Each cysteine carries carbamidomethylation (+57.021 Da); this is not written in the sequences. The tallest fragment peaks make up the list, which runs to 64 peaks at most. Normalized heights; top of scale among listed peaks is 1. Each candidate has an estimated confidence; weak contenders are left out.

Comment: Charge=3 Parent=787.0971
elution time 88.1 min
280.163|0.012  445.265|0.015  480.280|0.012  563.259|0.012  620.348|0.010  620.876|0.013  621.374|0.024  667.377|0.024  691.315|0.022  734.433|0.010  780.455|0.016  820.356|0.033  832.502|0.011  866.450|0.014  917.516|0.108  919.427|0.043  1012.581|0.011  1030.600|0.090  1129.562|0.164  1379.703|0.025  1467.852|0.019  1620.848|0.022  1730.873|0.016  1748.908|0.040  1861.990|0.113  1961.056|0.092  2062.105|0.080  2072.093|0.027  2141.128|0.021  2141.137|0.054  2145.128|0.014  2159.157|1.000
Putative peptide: SLPTVLQQIHLPIVEQDICR
Estimated probability: 0.99
Calculated monoisotopic mass: 2358.2730 Da; Bonds covered: 12 of 19; Precursor neutral mass: 2358.269 Da; Stretches of unproven order: S1-L2, Q8-I9, H10-L11, P12-I13, D17-R20
What each peak is: 280.16 -> b3-H2O, 480.28 -> b5-H2O, 563.26 -> y4, 667.38 -> int PTVLQQ, 691.32 -> y5, 820.36 -> y6, 866.45 -> y14-NH3^2+, 919.43 -> y7, 1129.56 -> y9, 1379.70 -> y11, 1620.85 -> y13, 1748.91 -> y14, 1861.99 -> y15, 1961.06 -> y16, 2062.11 -> y17, 2141.14 -> y18-H2O, 2159.16 -> y18

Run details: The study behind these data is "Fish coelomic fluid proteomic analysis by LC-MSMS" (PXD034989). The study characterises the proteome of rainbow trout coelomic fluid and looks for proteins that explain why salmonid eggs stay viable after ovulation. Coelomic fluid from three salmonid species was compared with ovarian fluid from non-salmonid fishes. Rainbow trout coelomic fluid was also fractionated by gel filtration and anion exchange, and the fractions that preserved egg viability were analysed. Peptides were produced with trypsin as the protease. Source instrument: timsTOF Pro.